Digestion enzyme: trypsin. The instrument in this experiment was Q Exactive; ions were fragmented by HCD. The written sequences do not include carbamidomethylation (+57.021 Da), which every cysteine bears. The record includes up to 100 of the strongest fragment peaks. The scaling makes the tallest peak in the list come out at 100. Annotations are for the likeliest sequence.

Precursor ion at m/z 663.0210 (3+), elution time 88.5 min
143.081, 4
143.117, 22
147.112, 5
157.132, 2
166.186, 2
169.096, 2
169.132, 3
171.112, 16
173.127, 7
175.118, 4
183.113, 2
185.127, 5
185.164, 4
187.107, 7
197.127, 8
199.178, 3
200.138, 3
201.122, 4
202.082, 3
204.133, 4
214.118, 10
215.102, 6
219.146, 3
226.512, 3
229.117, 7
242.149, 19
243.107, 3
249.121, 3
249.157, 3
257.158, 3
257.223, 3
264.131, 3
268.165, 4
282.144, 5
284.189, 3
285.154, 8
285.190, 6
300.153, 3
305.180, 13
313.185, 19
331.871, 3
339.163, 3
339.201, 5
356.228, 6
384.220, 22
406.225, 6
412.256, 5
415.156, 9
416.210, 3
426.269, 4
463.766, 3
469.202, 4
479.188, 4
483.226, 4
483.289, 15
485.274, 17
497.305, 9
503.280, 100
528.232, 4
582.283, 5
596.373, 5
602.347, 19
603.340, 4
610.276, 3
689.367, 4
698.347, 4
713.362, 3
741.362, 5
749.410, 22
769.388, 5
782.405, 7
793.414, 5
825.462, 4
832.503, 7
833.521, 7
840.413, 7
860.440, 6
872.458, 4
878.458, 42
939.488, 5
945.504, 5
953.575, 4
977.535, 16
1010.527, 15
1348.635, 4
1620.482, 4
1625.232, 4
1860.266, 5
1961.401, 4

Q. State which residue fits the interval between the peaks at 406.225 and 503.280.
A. The difference is 97.055, which corresponds to proline (P), residue mass 97.053.

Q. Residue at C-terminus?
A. Residue: lysine (K).

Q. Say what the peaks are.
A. {"147.112": "y(1)", "204.133": "y(2)", "305.180": "y(3)", "406.225": "y(4)", "503.280": "y(5)", "602.347": "y(6)", "749.410": "y(7)", "878.458": "y(8)", "977.535": "y(9)", "171.112": "b(2)", "242.149": "b(3)", "313.185": "b(4)", "384.220": "b(5)", "483.289": "b(6)", "596.373": "b(7)", "939.488": "b(11)", "1010.527": "b(12)", "187.107": "y(2)-NH3", "485.274": "y(5)-H2O", "860.440": "y(8)-H2O", "793.414": "y(16)-H2O(2+)", "143.117": "a(2)", "285.190": "a(4)", "356.228": "a(5)", "143.081": "int(AA)", "169.132": "int(VP-CO)", "197.127": "int(VP)", "201.122": "int(VE-CO)", "214.118": "int(AAA)", "229.117": "int(VE)", "243.107": "int(GNA)", "282.144": "int(AVE-H2O)", "285.154": "int(NAV)", "300.153": "int(AVE)"}

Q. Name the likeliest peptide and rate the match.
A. AVAAAVLGDGNAVEFVPTTGK
Confidence: very strong, 99%
Close rivals: nothing close

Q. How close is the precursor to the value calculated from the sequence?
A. The theoretical value, m/z 663.0213, yields a relative error of -0.5 ppm.

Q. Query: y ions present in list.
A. y1, y2, y3, y4, y5, y6, y7, y8 and y9.

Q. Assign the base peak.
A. The annotation at m/z 503.280 is y(5), which stands for the last 5 residues (PTTGK), charge 1+.